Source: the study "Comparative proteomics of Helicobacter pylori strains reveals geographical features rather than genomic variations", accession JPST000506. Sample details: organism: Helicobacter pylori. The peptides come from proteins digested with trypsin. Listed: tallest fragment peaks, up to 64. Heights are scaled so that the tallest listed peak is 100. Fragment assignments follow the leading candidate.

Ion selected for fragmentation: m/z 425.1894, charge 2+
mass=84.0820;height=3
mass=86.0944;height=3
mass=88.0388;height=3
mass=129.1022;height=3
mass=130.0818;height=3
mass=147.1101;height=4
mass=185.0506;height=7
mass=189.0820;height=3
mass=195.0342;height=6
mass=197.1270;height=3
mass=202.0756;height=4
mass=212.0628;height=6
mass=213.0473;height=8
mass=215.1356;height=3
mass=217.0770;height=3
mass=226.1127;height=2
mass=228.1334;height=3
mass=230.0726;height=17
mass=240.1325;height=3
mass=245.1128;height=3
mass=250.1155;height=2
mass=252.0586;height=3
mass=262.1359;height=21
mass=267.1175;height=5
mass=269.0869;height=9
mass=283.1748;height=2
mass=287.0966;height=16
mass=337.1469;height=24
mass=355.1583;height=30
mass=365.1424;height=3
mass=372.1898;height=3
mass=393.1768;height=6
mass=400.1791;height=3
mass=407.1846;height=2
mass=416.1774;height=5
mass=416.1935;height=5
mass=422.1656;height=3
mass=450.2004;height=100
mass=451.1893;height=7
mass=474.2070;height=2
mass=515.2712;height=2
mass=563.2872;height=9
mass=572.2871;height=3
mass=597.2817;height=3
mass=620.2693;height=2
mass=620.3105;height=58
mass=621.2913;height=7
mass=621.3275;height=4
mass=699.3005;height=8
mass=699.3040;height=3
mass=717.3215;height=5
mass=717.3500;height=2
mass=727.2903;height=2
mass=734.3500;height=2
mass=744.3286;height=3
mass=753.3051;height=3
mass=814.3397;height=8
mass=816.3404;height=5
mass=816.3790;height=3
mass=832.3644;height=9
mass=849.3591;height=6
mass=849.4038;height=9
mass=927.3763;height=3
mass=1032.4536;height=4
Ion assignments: y1+ (147.1101), y2+ (262.1359), y3+ (393.1768), y4+ (450.2004), y5+ (563.2872), y6+ (620.3105), y7+ (734.3500), b2+ (230.0726), b3+ (287.0966), b4+ (400.1791), y1-H2O+ (129.1022), y2-NH3+ (245.1128), y7-NH3+ (717.3215), b2-H2O+ (212.0628), b2-NH3+ (213.0473), b3-H2O+ (269.0869), a1+ (88.0388), parent-H2O++ (416.1935), internal GIG (228.1334), imm(L/I) (86.0944)
Best hit: DNGIGMDK
Estimated confidence: 0.99
Alternative assignments: none in contention
Mods: none | Theoretical neutral mass: 848.3698 Da | Matched intensity: 56% | Source protein: Chaperone protein HtpG (htpG, P56116) | Position in protein: 79-86 | Species: Helicobacter pylori